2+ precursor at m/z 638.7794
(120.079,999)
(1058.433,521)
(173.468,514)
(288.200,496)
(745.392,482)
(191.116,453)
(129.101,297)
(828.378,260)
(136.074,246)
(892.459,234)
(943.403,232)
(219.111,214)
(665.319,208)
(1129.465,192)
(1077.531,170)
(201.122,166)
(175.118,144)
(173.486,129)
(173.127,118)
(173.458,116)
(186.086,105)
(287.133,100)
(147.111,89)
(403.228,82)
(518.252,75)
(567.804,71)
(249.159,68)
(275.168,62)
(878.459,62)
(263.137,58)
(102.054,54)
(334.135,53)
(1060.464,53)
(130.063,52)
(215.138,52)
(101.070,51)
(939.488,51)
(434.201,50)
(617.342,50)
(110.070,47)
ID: FADDYFDDIR
Reliability: 99%
Chemical formula: C58H77N13O20 | Calculated monoisotopic mass: 1275.5408 Da | Precursor error: +2.7 ppm | Backbone bonds with an ion: 9 of 9 | Residues the ladder does not order: none
Fragment annotation: y1 +R (175.118); y2 +I (288.200); y3 +D (403.228); y4 +D (518.252); y5 +F (665.319); y6 +Y (828.378); y7 +D (943.403); y8 +D (1058.433); y9 +A (1129.465); b2 +FA (219.111); b3 +D (334.135); a2 (191.116); imm(F) (120.079); imm(Y) (136.074)

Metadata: Taxon: Labeo rohita. Conditions of this sample: material: intestine tissue; treatment: vehicle (PBS injection); time: 48 hours post infection. Enzymatic digestion was performed using trypsin. Instrument: Orbitrap Fusion, HCD.